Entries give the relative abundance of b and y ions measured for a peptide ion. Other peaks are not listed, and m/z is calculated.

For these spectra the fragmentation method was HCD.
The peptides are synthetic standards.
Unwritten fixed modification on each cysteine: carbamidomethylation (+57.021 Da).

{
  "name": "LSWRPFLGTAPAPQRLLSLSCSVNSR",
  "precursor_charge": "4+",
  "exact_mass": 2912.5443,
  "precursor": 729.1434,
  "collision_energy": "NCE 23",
  "ms2": [[159.092, 3, "immonium W"], [201.123, 4, "b2"], [361.666, 2, "y6++"], [376.194, 3, "y3"], [405.182, 2, "y7++"], [450.758, 3, "b7++"], [461.724, 1, "y8++"], [475.262, 2, "y4"], [479.269, 3, "b8++"], [529.793, 18, "b9++"], [539.623, 6, "y14+++"], [543.304, 6, "b4"], [562.294, 7, "y5"], [563.302, 2, "y15+++"], [565.311, 20, "b10++"], [595.653, 44, "y16+++"], [613.838, 2, "b11++"], [619.332, 5, "y17+++"], [640.357, 3, "b5"], [649.356, 3, "b12++"], [722.325, 6, "y6"], [787.425, 3, "b6"], [808.930, 25, "y14++"], [844.449, 6, "y15++"], [892.975, 100, "y16++"], [896.504, 1, "b16++"], [900.509, 3, "b7"], [905.150, 2, "y24+++"], [922.441, 1, "y8"], [928.494, 5, "y17++"], [934.161, 1, "y25+++"], [953.047, 1, "b17++"], [957.531, 3, "b8"], [979.018, 2, "y18++"], [996.562, 2, "b18++"], [1007.529, 4, "y19++"], [1009.473, 3, "y9"], [1053.105, 1, "b19++"], [1058.578, 4, "b9"], [1129.615, 12, "b10"]]
}

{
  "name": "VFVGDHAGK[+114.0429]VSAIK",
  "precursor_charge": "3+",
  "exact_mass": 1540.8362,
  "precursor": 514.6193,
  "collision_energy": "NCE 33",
  "ms2": [[147.113, 17, "y1"], [247.144, 31, "b2"], [260.197, 10, "y2"], [331.234, 4, "y3"], [418.266, 12, "y4"], [512.799, 22, "y9++"], [517.334, 6, "y5"], [570.312, 8, "y10++"], [598.823, 46, "y11++"], [648.357, 100, "y12++"], [721.891, 53, "y13++"], [759.472, 3, "y6"], [816.494, 22, "y7"], [887.531, 23, "y8"], [1024.590, 4, "y9"], [1196.638, 5, "y11"]]
}

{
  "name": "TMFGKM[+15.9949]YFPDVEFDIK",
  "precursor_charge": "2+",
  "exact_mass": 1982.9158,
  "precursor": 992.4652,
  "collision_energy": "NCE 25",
  "ms2": [[260.197, 50, "y2"], [802.887, 25, "y13++"], [875.379, 25, "b7"], [876.421, 100, "y14++"], [962.483, 100, "y8"], [1022.447, 75, "b8"], [1109.551, 25, "y9"], [1272.615, 25, "y10"], [1419.650, 25, "y11"]]
}

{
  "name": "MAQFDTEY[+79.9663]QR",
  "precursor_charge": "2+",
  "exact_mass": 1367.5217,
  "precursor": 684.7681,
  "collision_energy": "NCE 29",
  "ms2": [[175.119, 7, "y1"], [203.085, 20, "b2"], [303.178, 6, "y2"], [331.143, 47, "b3"], [388.652, 4, "y5++"], [446.166, 3, "y6++"], [478.212, 6, "b4"], [519.700, 3, "y7++"], [546.207, 29, "y3"], [583.729, 7, "y8++"], [593.239, 4, "b5"], [619.248, 4, "y9++"], [675.250, 24, "y4"], [776.297, 56, "y5"], [891.324, 78, "y6"], [1038.393, 100, "y7"], [1166.451, 3, "y8"], [1237.489, 8, "y9"]]
}

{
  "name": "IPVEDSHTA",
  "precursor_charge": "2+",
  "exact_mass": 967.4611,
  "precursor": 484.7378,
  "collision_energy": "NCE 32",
  "ms2": [[191.103, 10, "y2"], [211.144, 10, "b2"], [328.162, 5, "y3"], [389.690, 3, "b7++"], [415.194, 8, "y4"], [428.196, 100, "y8++"], [440.214, 2, "b8++"], [530.221, 7, "y5"], [554.282, 2, "b5"], [659.263, 35, "y6"], [758.332, 30, "y7"], [778.373, 1, "b7"], [855.384, 24, "y8"]]
}

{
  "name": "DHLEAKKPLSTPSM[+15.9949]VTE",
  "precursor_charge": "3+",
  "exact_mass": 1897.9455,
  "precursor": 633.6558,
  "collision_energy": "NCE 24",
  "ms2": [[148.060, 34, "y1"], [249.108, 74, "y2"], [253.093, 18, "b2"], [348.177, 5, "y3"], [366.177, 11, "b3"], [411.727, 2, "b7++"], [495.212, 9, "y4"], [516.795, 4, "b9++"], [560.311, 2, "b10++"], [566.257, 5, "b5"], [610.835, 6, "b11++"], [679.297, 2, "y6"], [702.878, 8, "b13++"], [767.395, 12, "y14++"], [776.395, 63, "b14++"], [822.447, 4, "b7"], [823.937, 3, "y15++"], [825.930, 100, "b15++"], [876.453, 36, "b16++"], [1220.663, 1, "b11"]]
}

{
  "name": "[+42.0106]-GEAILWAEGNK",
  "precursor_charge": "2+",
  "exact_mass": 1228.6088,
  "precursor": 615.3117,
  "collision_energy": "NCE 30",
  "ms2": [[147.113, 3, "y1"], [229.082, 33, "b2"], [261.156, 3, "y2"], [300.119, 100, "b3"], [318.177, 13, "y3"], [409.214, 1, "y7++"], [413.203, 51, "b4"], [447.220, 12, "y4"], [518.257, 23, "y5"], [526.287, 14, "b5"], [704.336, 50, "y6"], [712.366, 3, "b6"], [783.404, 1, "b7"], [817.420, 62, "y7"], [930.504, 16, "y8"], [1001.541, 4, "y9"]]
}

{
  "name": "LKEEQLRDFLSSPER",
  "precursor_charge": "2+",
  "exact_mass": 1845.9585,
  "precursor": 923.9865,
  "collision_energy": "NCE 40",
  "ms2": [[175.119, 100, "y1"], [242.186, 16, "b2"], [371.229, 17, "b3"], [401.214, 23, "y3"], [488.246, 13, "y4"], [500.271, 3, "b4"], [575.278, 22, "y5"], [610.325, 4, "y10++"], [628.330, 5, "b5"], [674.354, 9, "y11++"], [688.362, 14, "y6"], [738.876, 15, "y12++"], [835.431, 52, "y7"], [897.515, 5, "b7"], [950.458, 24, "y8"], [1012.542, 17, "b8"], [1159.611, 12, "b9"]]
}

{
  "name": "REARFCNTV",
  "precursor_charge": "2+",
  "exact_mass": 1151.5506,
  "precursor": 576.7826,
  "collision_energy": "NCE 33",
  "ms2": [[118.086, 25, "y1"], [219.134, 49, "y2"], [257.148, 32, "b4++"], [286.151, 49, "b2"], [330.682, 24, "b5++"], [357.188, 20, "b3"], [410.698, 26, "b6++"], [467.719, 78, "b7++"], [513.289, 33, "b4"], [518.243, 53, "b8++"], [660.358, 20, "b5"], [867.414, 100, "y7"], [996.457, 74, "y8"]]
}

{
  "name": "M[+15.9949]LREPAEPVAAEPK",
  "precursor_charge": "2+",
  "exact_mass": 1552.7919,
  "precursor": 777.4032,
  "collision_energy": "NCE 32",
  "ms2": [[147.113, 8, "y1"], [244.166, 100, "y2"], [373.208, 2, "y3"], [417.228, 3, "b3"], [444.245, 6, "y4"], [470.731, 21, "b8++"], [515.282, 4, "y5"], [520.266, 13, "b9++"], [546.270, 3, "b4"], [555.784, 16, "b10++"], [591.303, 4, "b11++"], [647.344, 2, "y12++"], [711.404, 7, "y7"], [714.360, 3, "b6"], [843.403, 28, "b7"], [1008.536, 6, "y10"], [1039.524, 7, "b9"], [1110.561, 5, "b10"], [1181.598, 11, "b11"], [1310.641, 48, "b12"]]
}

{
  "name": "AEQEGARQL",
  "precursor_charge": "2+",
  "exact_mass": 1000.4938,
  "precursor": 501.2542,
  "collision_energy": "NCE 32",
  "ms2": [[132.102, 4, "y1"], [201.087, 39, "b2"], [260.160, 3, "y2"], [272.664, 2, "y5++"], [329.146, 13, "b3"], [401.214, 3, "y7++"], [416.262, 17, "y3"], [458.188, 3, "b4"], [487.299, 11, "y4"], [544.320, 100, "y5"], [673.363, 85, "y6"], [742.348, 5, "b7"], [801.421, 76, "y7"], [870.406, 2, "b8"], [930.464, 3, "y8"]]
}

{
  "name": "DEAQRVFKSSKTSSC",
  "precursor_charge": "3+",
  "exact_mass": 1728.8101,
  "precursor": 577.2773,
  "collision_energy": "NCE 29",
  "ms2": [[179.048, 100, "y1"], [245.077, 56, "b2"], [266.081, 21, "y2"], [300.640, 11, "b5++"], [316.114, 7, "b3"], [350.175, 4, "b6++"], [353.113, 3, "y3"], [378.663, 2, "y7++"], [442.711, 13, "y8++"], [454.160, 4, "y4"], [487.756, 3, "b8++"], [516.245, 6, "y9++"], [531.272, 12, "b9++"], [574.788, 2, "b10++"], [582.255, 9, "y5"], [600.274, 15, "b5"], [638.836, 10, "b11++"], [643.830, 10, "y11++"], [669.287, 17, "y6"], [689.360, 6, "b12++"], [699.342, 28, "b6"], [707.859, 21, "y12++"], [732.876, 12, "b13++"], [743.378, 80, "y13++"], [756.319, 61, "y7"], [776.392, 37, "b14++"], [807.899, 3, "y14++"], [846.410, 31, "b7"], [884.414, 15, "y8"], [974.505, 4, "b8"], [1031.483, 4, "y9"]]
}